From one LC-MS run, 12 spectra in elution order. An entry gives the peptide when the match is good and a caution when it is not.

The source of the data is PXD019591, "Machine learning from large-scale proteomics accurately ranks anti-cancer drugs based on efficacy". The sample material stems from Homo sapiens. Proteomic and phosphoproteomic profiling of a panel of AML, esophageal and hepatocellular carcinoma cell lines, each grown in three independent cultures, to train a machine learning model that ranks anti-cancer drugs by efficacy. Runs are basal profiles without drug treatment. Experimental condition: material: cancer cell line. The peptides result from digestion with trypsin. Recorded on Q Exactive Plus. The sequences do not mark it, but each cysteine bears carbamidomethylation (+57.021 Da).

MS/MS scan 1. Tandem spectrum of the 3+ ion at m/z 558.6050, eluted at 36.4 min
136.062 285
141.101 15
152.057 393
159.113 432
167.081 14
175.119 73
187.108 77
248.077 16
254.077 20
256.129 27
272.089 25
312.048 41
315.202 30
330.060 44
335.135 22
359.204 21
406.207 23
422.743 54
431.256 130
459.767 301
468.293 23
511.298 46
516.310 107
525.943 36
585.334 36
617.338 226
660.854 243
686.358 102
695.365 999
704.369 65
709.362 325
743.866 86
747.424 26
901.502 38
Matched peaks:
a2: 159.113
y1: 175.119
b2: 187.108
b3-H3PO4: 256.129
y8-NH3 2+: 422.743
y8 2+: 431.256
y9 2+: 459.767
y5: 511.298
y10 2+: 516.310
p-H3PO4 3+: 525.943
y12 2+: 617.338
y13 2+: 660.854
y14-H3PO4 2+: 695.365
y7-NH3: 747.424
y9-NH3: 901.502
Likeliest peptide: SVS[Phospho]SDSLGPPRPAPAR
Estimated confidence: probable
Elemental formula: C67H113N22O26P | Precursor neutral mass: 1672.793 Da

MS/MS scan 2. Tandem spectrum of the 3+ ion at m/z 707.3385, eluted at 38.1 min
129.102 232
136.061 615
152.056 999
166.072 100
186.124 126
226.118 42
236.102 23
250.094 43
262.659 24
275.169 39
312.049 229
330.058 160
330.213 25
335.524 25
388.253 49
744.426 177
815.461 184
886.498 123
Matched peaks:
y1-H2O: 129.102
y3: 275.169
y4: 388.253
y8: 744.426
y9: 815.461
y10: 886.498
Likeliest peptide: AGGKPSQS[Phospho]PSQEAAGEAVLGAK
Estimated confidence: uncertain
Close rivals: AGGKPS[Phospho]QSPSQEAAGEAVLGAK, outside chance; AGGKPSQSPS[Phospho]QEAAGEAVLGAK, outside chance
Positional isomers that this scan does not fully resolve.
Precursor neutral mass: 2118.994 Da

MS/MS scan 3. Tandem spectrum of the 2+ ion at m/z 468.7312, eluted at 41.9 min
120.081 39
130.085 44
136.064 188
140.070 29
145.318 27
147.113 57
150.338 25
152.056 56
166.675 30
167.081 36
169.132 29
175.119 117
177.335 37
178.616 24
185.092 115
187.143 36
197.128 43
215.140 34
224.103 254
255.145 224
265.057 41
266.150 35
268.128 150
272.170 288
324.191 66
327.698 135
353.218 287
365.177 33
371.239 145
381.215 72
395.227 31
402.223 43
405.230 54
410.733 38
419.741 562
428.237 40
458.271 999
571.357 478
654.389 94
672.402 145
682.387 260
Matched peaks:
b2-H3PO4: 167.081
int(VP-CO): 169.132
y1: 175.119
int(TL-CO): 187.143
int(VP): 197.128
int(TL): 215.140
y2-NH3: 255.145
b2: 265.057
b3-H3PO4: 268.128
y2: 272.170
y6-H2O 2+: 327.698
y3: 371.239
b4-H3PO4: 381.215
p-H3PO4 2+: 419.741
y4: 458.271
y5: 571.357
y6-H2O: 654.389
y6: 672.402
Likeliest peptide: S[Phospho]PTLSVPR
Estimated confidence: secure
Elemental formula: C37H66N11O15P | Precursor neutral mass: 935.448 Da

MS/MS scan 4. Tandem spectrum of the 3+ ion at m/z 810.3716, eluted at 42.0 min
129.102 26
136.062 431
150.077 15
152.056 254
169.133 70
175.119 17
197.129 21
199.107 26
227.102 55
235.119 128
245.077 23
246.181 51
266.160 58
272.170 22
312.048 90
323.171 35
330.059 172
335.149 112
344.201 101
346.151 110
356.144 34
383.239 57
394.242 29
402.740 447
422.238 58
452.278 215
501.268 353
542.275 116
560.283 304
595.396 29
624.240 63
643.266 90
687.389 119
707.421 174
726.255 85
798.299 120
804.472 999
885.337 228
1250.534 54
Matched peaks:
int(PV-CO): 169.133
int(PV): 197.129
int(PE-CO): 199.107
int(PE): 227.102
b2: 235.119
int(ED): 245.077
y2: 246.181
int(HK): 266.160
int(PPQ): 323.171
b3-H2O: 346.151
int(PEE): 356.144
y3: 383.239
y7 2+: 402.740
int(PPQV): 422.238
b5-H2O: 542.275
b5: 560.283
b12-H3PO4 2+: 643.266
int(PPQVHK): 687.389
y6: 707.421
y7: 804.472
Likeliest peptide: HPEPVPEEGS[Phospho]EDELPPQVHKV
Estimated confidence: probable
Elemental formula: C103H158N27O39P | Precursor neutral mass: 2428.093 Da

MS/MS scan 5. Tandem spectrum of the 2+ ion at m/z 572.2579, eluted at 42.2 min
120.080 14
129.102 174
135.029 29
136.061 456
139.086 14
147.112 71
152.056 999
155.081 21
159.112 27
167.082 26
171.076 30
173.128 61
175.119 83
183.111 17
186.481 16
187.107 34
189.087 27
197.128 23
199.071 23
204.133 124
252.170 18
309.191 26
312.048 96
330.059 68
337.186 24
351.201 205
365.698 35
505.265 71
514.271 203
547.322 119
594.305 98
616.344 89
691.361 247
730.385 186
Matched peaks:
imm. F: 120.080
y1-H2O: 129.102
y1: 147.112
y2-NH3: 187.107
a2: 189.087
b2-H2O: 199.071
y2: 204.133
y3: 351.201
y7-H3PO4 2+: 365.698
y5: 547.322
y6-H3PO4: 616.344
y7-H3PO4: 730.385
Likeliest peptide: ESVNS[Phospho]PVFGK
Estimated confidence: secure
Elemental formula: C47H75N12O19P | Precursor neutral mass: 1142.501 Da

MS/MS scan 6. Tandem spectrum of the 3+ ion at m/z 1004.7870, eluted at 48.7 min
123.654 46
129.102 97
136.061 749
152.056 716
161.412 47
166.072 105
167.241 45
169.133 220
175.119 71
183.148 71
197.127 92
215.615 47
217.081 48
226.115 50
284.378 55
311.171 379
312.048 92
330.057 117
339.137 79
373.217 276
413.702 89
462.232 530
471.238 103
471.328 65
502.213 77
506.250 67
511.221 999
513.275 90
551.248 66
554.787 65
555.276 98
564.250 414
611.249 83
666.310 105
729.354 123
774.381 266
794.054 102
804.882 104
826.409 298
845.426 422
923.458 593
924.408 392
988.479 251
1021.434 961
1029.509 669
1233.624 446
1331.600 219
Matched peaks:
int(PV-CO): 169.133
y1: 175.119
int(PV): 197.127
int(SE): 217.081
int(PVN): 311.171
b4: 339.137
y3: 373.217
y8-H3PO4 2+: 413.702
y9-H3PO4 2+: 462.232
y9-H2O 2+: 502.213
y9 2+: 511.221
y5-H3PO4: 513.275
int(PLSQE): 555.276
b6: 564.250
y5: 611.249
y12 2+: 666.310
y7-H3PO4: 729.354
b8: 774.381
y8-H3PO4: 826.409
b9: 845.426
y9-H3PO4: 923.458
y9: 1021.434
b11-H3PO4: 1029.509
y12-H3PO4: 1233.624
y12: 1331.600
Likeliest peptide: HGGSPQPLATT[Phospho]PLSQEPVNPPSEAS[Phospho]PTR
Estimated confidence: uncertain
Close rivals: HGGSPQPLAT[Phospho]TPLSQEPVNPPSEAS[Phospho]PTR, outside chance; HGGSPQPLATTPLS[Phospho]QEPVNPPSEAS[Phospho]PTR, outside chance
Positional isomers that this scan does not fully resolve.
Precursor neutral mass: 3011.339 Da

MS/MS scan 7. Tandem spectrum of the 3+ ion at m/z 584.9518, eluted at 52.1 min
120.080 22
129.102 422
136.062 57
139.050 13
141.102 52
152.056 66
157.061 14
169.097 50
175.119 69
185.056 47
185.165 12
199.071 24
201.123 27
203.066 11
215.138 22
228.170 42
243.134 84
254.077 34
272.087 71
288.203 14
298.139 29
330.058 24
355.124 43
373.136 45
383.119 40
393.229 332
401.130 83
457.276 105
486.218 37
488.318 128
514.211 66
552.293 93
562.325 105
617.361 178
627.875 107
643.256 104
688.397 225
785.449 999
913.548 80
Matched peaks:
int(PA-CO): 141.102
int(PA): 169.097
y1: 175.119
b2-H2O: 185.056
int(SL): 201.123
b2: 203.066
int(EL-CO): 215.138
int(VK): 228.170
int(EL): 243.134
b3-H3PO4: 272.087
y2: 288.203
int(PAE): 298.139
y7 2+: 393.229
b4-H3PO4: 401.130
y8 2+: 457.276
y4: 488.318
b5-H3PO4: 514.211
p-H3PO4 3+: 552.293
y10-H2O 2+: 562.325
y5: 617.361
y11 2+: 627.875
b6-H3PO4: 643.256
y6: 688.397
y7: 785.449
y8: 913.548
Likeliest peptide: SDS[Phospho]ELEVKPAESLLR
Estimated confidence: favoured
Close rivals: S[Phospho]DSELEVKPAESLLR, outside chance
Positional isomers that this scan does not fully resolve.
Precursor neutral mass: 1751.834 Da

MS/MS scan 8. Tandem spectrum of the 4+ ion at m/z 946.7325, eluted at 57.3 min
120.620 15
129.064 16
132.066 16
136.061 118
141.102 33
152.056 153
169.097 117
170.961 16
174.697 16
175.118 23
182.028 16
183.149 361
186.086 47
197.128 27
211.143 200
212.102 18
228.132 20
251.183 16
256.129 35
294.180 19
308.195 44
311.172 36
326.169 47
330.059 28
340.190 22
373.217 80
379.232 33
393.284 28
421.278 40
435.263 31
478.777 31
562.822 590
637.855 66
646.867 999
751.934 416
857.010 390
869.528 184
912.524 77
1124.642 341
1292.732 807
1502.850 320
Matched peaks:
int(AG): 129.064
int(PA-CO): 141.102
int(PA): 169.097
int(PL-CO): 183.149
int(GQ): 186.086
int(PV): 197.128
int(PL): 211.143
int(NP): 212.102
int(PSA): 256.129
int(PIP): 308.195
int(GGPV): 311.172
int(PLD): 326.169
int(PIPA): 379.232
int(PIPI): 421.278
y8 2+: 435.263
y9 2+: 478.777
y11 2+: 562.822
y13-H2O 2+: 637.855
y13 2+: 646.867
y15 2+: 751.934
y17 2+: 857.010
y8: 869.528
y18-H2O 2+: 912.524
y11: 1124.642
y13: 1292.732
y15: 1502.850
Likeliest peptide: GSNPLDGRDS[Phospho]PSAGGPVGQLEPIPIPAPASPGTRPTLK
Estimated confidence: uncertain
Close rivals: GSNPLDGRDSPS[Phospho]AGGPVGQLEPIPIPAPASPGTRPTLK, outside chance; GS[Phospho]NPLDGRDSPSAGGPVGQLEPIPIPAPASPGTRPTLK, outside chance
Positional isomers that this scan does not fully resolve.
Precursor neutral mass: 3782.901 Da

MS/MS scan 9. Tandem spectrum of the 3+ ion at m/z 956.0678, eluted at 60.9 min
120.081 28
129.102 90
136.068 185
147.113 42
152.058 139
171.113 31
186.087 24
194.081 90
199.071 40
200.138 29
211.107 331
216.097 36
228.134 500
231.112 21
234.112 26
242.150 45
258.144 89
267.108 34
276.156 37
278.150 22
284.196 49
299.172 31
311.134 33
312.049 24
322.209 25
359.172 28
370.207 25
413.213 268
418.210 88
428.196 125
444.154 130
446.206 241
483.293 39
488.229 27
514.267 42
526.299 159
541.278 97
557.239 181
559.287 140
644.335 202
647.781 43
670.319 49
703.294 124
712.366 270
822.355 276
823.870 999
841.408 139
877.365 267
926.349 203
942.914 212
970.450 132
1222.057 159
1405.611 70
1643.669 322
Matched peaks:
y1-H2O: 129.102
y1: 147.113
a2: 200.138
b2-NH3: 211.107
b2: 228.134
y2-H2O: 258.144
y2: 276.156
int(GLI): 284.196
int(LQG): 299.172
y3: 413.213
y4: 526.299
y6: 712.366
y7: 841.408
y8: 970.450
Likeliest peptide: VQSGMGLILQGY[Phospho]ES[Phospho]GSEEEGEIHEK
Estimated confidence: outside chance
Close rivals: VQSGMGLILQGYES[Phospho]GS[Phospho]EEEGEIHEK, outside chance; VQS[Phospho]GMGLILQGYES[Phospho]GSEEEGEIHEK, outside chance; VQSGMGLILQGY[Phospho]ESGS[Phospho]EEEGEIHEK, outside chance
Positional isomers that this scan does not fully resolve.
Precursor neutral mass: 2865.182 Da

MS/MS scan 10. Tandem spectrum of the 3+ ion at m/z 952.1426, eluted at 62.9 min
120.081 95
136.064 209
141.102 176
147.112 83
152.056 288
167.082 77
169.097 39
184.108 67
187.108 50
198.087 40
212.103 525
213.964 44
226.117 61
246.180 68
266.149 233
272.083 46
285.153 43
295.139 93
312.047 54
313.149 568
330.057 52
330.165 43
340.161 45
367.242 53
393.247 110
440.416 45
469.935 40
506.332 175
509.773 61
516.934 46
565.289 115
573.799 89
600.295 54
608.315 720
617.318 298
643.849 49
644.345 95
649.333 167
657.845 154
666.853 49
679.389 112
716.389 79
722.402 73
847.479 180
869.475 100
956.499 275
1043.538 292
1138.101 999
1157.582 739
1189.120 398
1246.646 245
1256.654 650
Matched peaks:
imm. F: 120.081
y1: 147.112
b2-H3PO4: 169.097
y2: 246.180
b3-H3PO4: 266.149
int(PNT-H2O): 295.139
int(PNT): 313.149
int(SEL): 330.165
int(PNQ): 340.161
int(PLR): 367.242
y3: 393.247
y4: 506.332
b12-H3PO4 2+: 657.845
int(PNTPLR): 679.389
y6: 722.402
b8-H3PO4: 847.479
y7: 869.475
y8: 956.499
y9: 1043.538
y10: 1157.582
y21 2+: 1189.120
y11: 1256.654
Likeliest peptide: S[Phospho]VPNTPLRPNQQSVVNSSFSELFVK
Estimated confidence: uncertain
Close rivals: SVPNT[Phospho]PLRPNQQSVVNSSFSELFVK, outside chance
Positional isomers that this scan does not fully resolve.
Precursor neutral mass: 2853.406 Da

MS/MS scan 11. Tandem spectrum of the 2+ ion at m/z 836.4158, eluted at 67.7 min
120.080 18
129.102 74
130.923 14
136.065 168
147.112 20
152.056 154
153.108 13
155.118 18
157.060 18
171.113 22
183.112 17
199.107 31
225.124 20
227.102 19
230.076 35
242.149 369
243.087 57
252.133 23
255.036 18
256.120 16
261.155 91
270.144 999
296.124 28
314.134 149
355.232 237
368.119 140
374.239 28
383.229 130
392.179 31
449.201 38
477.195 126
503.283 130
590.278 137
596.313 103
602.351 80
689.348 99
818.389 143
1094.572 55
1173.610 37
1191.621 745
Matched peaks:
y1-H2O: 129.102
y1: 147.112
b2-H3PO4: 157.060
int(PT-CO): 171.113
int(PT): 199.107
b2: 255.036
y2: 261.155
b3-H3PO4: 270.144
int(PTD-H2O): 296.124
int(PTD): 314.134
b3: 368.119
y3: 374.239
b4-H3PO4: 383.229
int(DYL): 392.179
int(PTDY): 477.195
y4: 503.283
int(PTDYL): 590.278
y10 2+: 596.313
y5: 602.351
int(PTDYLV): 689.348
y9: 1094.572
y10-H2O: 1173.610
y10: 1191.621
Likeliest peptide: SS[Phospho]LLPTDYLVEINK
Estimated confidence: favoured
Close rivals: S[Phospho]SLLPTDYLVEINK, outside chance
Positional isomers that this scan does not fully resolve.
Precursor neutral mass: 1670.817 Da

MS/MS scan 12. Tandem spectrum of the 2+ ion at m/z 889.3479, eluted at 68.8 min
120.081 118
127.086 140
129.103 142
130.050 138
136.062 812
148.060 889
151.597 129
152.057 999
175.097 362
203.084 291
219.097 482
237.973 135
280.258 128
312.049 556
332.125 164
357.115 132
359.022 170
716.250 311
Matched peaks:
y1-H2O: 130.050
y1: 148.060
b2: 203.084
y2: 219.097
b3: 332.125
Likeliest peptide: AMESLVS[Phospho]VMTDEEGAE
Estimated confidence: uncertain
Close rivals: AMESLVSVMT[Phospho]DEEGAE, outside chance; AMES[Phospho]LVSVMTDEEGAE, outside chance
Positional isomers that this scan does not fully resolve.
Precursor neutral mass: 1776.681 Da